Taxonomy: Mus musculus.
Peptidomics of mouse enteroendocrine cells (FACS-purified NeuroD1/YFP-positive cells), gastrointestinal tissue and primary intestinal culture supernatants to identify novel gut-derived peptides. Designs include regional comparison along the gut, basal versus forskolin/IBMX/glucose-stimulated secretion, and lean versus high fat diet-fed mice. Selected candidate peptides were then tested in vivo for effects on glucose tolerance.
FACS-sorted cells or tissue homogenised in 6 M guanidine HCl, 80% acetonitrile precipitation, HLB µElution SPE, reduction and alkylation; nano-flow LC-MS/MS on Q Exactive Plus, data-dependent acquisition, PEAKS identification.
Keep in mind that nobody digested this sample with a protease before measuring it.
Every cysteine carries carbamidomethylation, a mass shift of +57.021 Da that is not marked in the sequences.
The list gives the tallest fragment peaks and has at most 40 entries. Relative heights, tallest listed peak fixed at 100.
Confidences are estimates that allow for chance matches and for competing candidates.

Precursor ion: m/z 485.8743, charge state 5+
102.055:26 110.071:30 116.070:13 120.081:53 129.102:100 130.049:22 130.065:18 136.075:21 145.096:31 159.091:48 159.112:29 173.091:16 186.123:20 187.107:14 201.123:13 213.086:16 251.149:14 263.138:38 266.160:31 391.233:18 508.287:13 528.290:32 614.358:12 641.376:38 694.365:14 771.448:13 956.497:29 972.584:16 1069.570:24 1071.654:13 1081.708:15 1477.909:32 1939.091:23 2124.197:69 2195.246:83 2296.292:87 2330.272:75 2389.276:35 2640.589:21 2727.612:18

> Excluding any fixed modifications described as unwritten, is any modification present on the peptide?
Yes. Modification(s): acetylation on the N-terminus.

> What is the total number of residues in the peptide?
The peptide is 21 residues long.

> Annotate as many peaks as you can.
y2+ 263.138; y3+ 391.233; y4+ 528.290; y5+ 641.376; y7+ 956.497; y8+ 1069.570; y16+ 1939.091; y18+ 2124.197; y19+ 2195.246; y20+ 2296.292; b1+ 130.049; b2-H2O+ 213.086; a1+ 102.055; TA-CO internal 145.096; TA internal 173.091; GK internal 186.123; LH internal 251.149; HK internal 266.160; ELHK internal 508.287; Imm-H 110.071; Imm-F 120.081; Imm-W 159.091

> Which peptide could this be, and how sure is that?
(+42.01)-STAGKVIKCKAAVLWELHKPF
Conf.: 0.99

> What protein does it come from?
Alcohol dehydrogenase 1 (Adh1, P00329), residues 2 to 22.

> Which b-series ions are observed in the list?
b1.

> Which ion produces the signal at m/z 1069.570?
The ion y8+ gives the peak at m/z 1069.570; it corresponds to the last 8 residues (LWELHKPF), charge 1+.